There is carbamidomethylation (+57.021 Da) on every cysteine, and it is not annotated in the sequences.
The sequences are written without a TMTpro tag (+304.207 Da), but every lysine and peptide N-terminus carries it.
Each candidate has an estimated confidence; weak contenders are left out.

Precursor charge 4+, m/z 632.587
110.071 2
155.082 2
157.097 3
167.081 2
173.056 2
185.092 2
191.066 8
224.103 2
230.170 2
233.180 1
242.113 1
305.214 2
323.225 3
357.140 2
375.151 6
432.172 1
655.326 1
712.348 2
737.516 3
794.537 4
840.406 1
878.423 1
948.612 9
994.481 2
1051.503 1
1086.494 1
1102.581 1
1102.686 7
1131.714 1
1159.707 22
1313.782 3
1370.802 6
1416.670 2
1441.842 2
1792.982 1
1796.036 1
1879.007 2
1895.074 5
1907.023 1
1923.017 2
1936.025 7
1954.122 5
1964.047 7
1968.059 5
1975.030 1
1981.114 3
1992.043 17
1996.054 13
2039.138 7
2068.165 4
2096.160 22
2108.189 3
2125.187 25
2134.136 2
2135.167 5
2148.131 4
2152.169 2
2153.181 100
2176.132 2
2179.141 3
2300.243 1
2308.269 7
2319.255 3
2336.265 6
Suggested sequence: KGPGPGGPGGAGGAR[+14.0157]GGAGGGPSGD
Conf.: 80%
Neutral mass: 2526.319 Da
Peak annotations:
110.071 2 <?>
155.082 2 <GP internal>
157.097 3 <PS-CO internal>
167.081 2 <PS-H2O internal>
173.056 2 <y2-H2O>
185.092 2 <PS internal>
191.066 8 <y2>
224.103 2 <GPS-H2O internal>
230.170 2 <?>
233.180 1 <?>
242.113 1 <GPS internal>
305.214 2 <whole tag>
323.225 3 <?>
357.140 2 <y4-H2O>
375.151 6 <y4>
432.172 1 <y5>
655.326 1 <?>
712.348 2 <?>
737.516 3 <b1>
794.537 4 <b2>
840.406 1 <?>
878.423 1 <?>
948.612 9 <b4>
994.481 2 <?>
1051.503 1 <?>
1086.494 1 <y14>
1102.581 1 <?>
1102.686 7 <b6>
1131.714 1 <a7>
1159.707 22 <b7>
1313.782 3 <b9>
1370.802 6 <b10>
1416.670 2 <?>
1441.842 2 <b11>
1792.982 1 <?>
1796.036 1 <?>
1879.007 2 <?>
1895.074 5 <?>
1907.023 1 <?>
1923.017 2 <?>
1936.025 7 <?>
1954.122 5 <?>
1964.047 7 <?>
1968.059 5 <?>
1975.030 1 <?>
1981.114 3 <?>
1992.043 17 <?>
1996.054 13 <?>
2039.138 7 <b19>
2068.165 4 <a20>
2096.160 22 <b20>
2108.189 3 <?>
2125.187 25 <a21>
2134.136 2 <?>
2135.167 5 <b21-H2O>
2148.131 4 <?>
2152.169 2 <?>
2153.181 100 <b21>
2176.132 2 <?>
2179.141 3 <?>
2300.243 1 <?>
2308.269 7 <?>
2319.255 3 <b23-H2O>
2336.265 6 <?>

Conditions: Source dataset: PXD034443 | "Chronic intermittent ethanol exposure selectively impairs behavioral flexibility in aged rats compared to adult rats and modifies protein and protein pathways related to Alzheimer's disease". The biological source of the sample is Rattus norvegicus. Conditions of this sample: material: hippocampus; time: aged (70 weeks old at start); tmt mix: ethanol gavage and water gavage rats; fraction: 7. The sample was digested using trypsin. The spectra were recorded on Q Exactive HF.